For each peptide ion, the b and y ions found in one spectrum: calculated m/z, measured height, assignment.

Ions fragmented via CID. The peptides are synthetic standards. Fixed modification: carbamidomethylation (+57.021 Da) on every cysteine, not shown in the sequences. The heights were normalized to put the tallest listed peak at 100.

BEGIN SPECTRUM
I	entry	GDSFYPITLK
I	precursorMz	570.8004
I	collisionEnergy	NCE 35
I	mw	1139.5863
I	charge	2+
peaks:
173.056=1 <b2>
260.088=9 <b3>
260.197=9 <y2>
286.194=1 <y5(2+)>
361.245=53 <y3>
367.726=1 <y6(2+)>
407.156=15 <b4>
441.260=1 <y7(2+)>
474.329=2 <y4>
484.776=24 <y8(2+)>
542.290=6 <y9(2+)>
571.381=1 <y5>
667.272=1 <b6>
734.445=100 <y6>
780.356=4 <b7>
881.404=13 <b8>
881.513=13 <y7>
968.545=5 <y8>
994.488=3 <b9>
END SPECTRUM

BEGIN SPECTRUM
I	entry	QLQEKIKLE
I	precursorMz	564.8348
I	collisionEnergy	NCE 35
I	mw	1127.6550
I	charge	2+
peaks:
242.150=15 <b2>
261.145=34 <y2>
314.177=1 <b5(2+)>
370.208=10 <b3>
380.234=2 <y6(2+)>
389.239=43 <y3>
434.766=9 <b7(2+)>
444.263=3 <y7(2+)>
491.308=100 <b8(2+)>
499.251=7 <b4>
500.806=13 <y8(2+)>
502.324=17 <y4>
627.346=7 <b5>
630.419=25 <y5>
740.430=22 <b6>
759.461=23 <y6>
868.525=19 <b7>
887.520=18 <y7>
1000.604=3 <y8>
END SPECTRUM

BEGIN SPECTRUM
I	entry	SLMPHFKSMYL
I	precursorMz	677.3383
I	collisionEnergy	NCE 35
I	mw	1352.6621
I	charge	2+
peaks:
201.123=3 <b2>
295.165=19 <y2>
321.170=1 <y5(2+)>
332.164=8 <b3>
357.176=1 <b6(2+)>
421.223=2 <b7(2+)>
426.206=2 <y3>
429.217=3 <b4>
463.234=34 <y7(2+)>
511.760=100 <y8(2+)>
513.238=5 <y4>
530.259=4 <b9(2+)>
566.276=8 <b5>
577.280=27 <y9(2+)>
611.791=81 <b10(2+)>
633.822=8 <y10(2+)>
641.333=24 <y5>
713.344=10 <b6>
788.401=15 <y6>
841.439=7 <b7>
925.460=5 <y7>
928.471=1 <b8>
1022.513=81 <y8>
1059.511=19 <b9>
1153.553=5 <y9>
1222.575=2 <b10>
END SPECTRUM

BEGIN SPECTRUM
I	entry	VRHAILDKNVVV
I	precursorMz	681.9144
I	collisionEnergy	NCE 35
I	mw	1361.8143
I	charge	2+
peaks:
217.155=1 <y2>
256.177=4 <b2>
316.223=1 <y3>
337.198=1 <y6(2+)>
393.236=2 <b3>
403.238=1 <b7(2+)>
430.266=1 <y4>
450.282=1 <y8(2+)>
464.273=7 <b4>
467.285=6 <b8(2+)>
485.800=1 <y9(2+)>
524.307=19 <b9(2+)>
554.330=1 <y10(2+)>
558.361=12 <y5>
573.841=55 <b10(2+)>
577.357=33 <b5>
623.375=100 <b11(2+)>
632.380=9 <y11(2+)>
673.388=17 <y6>
690.441=20 <b6>
786.472=5 <y7>
805.468=35 <b7>
899.556=2 <y8>
933.563=9 <b8>
970.593=1 <y9>
1047.606=3 <b9>
1107.652=3 <y10>
1146.674=2 <b10>
1245.743=1 <b11>
END SPECTRUM

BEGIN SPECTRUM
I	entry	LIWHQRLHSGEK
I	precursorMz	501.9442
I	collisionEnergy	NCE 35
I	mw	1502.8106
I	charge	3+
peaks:
147.113=1 <y1>
167.092=1 <y3(2+)>
210.608=1 <y4(2+)>
227.175=6 <b2>
276.155=1 <y2>
279.138=1 <y5(2+)>
333.177=1 <y3>
335.680=1 <y6(2+)>
413.730=3 <y7(2+)>
417.740=2 <b6(2+)>
420.209=4 <y4>
474.282=4 <b7(2+)>
477.759=9 <y8(2+)>
542.812=3 <b8(2+)>
546.289=16 <y9(2+)>
550.314=2 <b4>
557.268=3 <y5>
586.328=1 <b9(2+)>
614.839=1 <b10(2+)>
639.329=100 <y10(2+)>
670.352=3 <y6>
678.372=2 <b5>
679.360=23 <b11(2+)>
695.871=13 <y11(2+)>
826.453=1 <y7>
834.473=1 <b6>
947.557=1 <b7>
954.512=1 <y8>
1084.616=1 <b8>
1091.570=1 <y9>
1171.648=1 <b9>
END SPECTRUM

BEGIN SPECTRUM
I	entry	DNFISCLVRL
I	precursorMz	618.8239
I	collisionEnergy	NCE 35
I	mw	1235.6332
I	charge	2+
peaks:
230.077=14 <b2>
288.203=41 <y2>
374.213=1 <y6(2+)>
377.146=30 <b3>
387.271=13 <y3>
430.755=1 <y7(2+)>
490.230=26 <b4>
500.355=7 <y4>
504.289=7 <y8(2+)>
553.277=100 <b9(2+)>
561.310=6 <y9(2+)>
577.262=6 <b5>
660.386=16 <y5>
737.292=2 <b6>
747.418=83 <y6>
850.376=5 <b7>
860.502=32 <y7>
949.445=19 <b8>
1007.571=12 <y8>
1105.546=2 <b9>
1121.614=1 <y9>
END SPECTRUM

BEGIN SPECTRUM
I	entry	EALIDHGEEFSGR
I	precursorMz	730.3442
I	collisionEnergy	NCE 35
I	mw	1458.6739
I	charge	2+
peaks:
232.140=1 <y2>
314.171=14 <b3>
319.172=4 <y3>
340.174=1 <b6(2+)>
427.255=4 <b4>
433.206=1 <b8(2+)>
459.707=23 <y8(2+)>
466.241=25 <y4>
517.220=21 <y9(2+)>
542.282=5 <b5>
573.762=42 <y10(2+)>
595.283=21 <y5>
614.778=1 <b11(2+)>
630.304=43 <y11(2+)>
643.288=3 <b12(2+)>
665.823=27 <y12(2+)>
679.341=22 <b6>
724.326=6 <y6>
736.362=1 <b7>
781.348=93 <y7>
865.405=12 <b8>
918.406=82 <y8>
994.448=11 <b9>
1033.433=100 <y9>
1141.516=5 <b10>
1146.517=18 <y10>
1228.548=2 <b11>
1259.601=1 <y11>
1285.570=2 <b12>
1330.639=1 <y12>
END SPECTRUM

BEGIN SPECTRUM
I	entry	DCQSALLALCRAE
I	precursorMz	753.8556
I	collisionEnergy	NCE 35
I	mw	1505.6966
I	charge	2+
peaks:
219.098=2 <y2>
276.065=3 <b2>
360.179=1 <y6(2+)>
375.199=16 <y3>
404.123=3 <b3>
473.263=2 <y8(2+)>
491.155=5 <b4>
508.781=1 <y9(2+)>
535.229=68 <y4>
552.298=3 <y10(2+)>
562.193=9 <b5>
616.327=8 <y11(2+)>
644.810=51 <b11(2+)>
648.313=57 <y5>
675.277=26 <b6>
680.329=100 <b12(2+)>
696.342=7 <y12(2+)>
719.350=69 <y6>
788.361=37 <b7>
832.435=35 <y7>
859.398=44 <b8>
945.519=27 <y8>
972.482=45 <b9>
1016.556=10 <y9>
1103.588=11 <y10>
1132.513=14 <b10>
1231.646=4 <y11>
1288.614=14 <b11>
1359.651=1 <b12>
END SPECTRUM

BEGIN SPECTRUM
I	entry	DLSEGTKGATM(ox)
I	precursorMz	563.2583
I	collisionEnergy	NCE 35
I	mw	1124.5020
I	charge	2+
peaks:
166.053=9 <y1>
229.118=32 <b2>
262.131=1 <y5(2+)>
267.101=35 <y2>
312.655=2 <y6(2+)>
316.150=16 <b3>
338.138=3 <y3>
341.165=2 <y7(2+)>
366.182=4 <b7(2+)>
395.159=19 <y4>
430.211=5 <b9(2+)>
445.193=19 <b4>
449.203=59 <y9(2+)>
502.214=23 <b5>
505.745=22 <y10(2+)>
523.254=47 <y5>
603.262=24 <b6>
624.302=26 <y6>
681.324=100 <y7>
731.357=29 <b7>
788.378=6 <b8>
810.366=41 <y8>
859.416=67 <b9>
897.398=86 <y9>
960.463=51 <b10>
1010.482=1 <y10>
END SPECTRUM

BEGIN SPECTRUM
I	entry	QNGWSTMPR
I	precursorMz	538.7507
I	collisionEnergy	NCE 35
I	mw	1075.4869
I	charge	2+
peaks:
175.119=11 <y1>
243.109=13 <b2>
272.172=81 <y2>
296.150=2 <y5(2+)>
300.130=5 <b3>
389.189=8 <y6(2+)>
403.212=40 <y3>
486.210=21 <b4>
504.260=41 <y4>
573.242=8 <b5>
591.292=100 <y5>
674.289=6 <b6>
777.371=11 <y6>
805.330=7 <b7>
834.393=39 <y7>
902.383=9 <b8>
948.436=9 <y8>
END SPECTRUM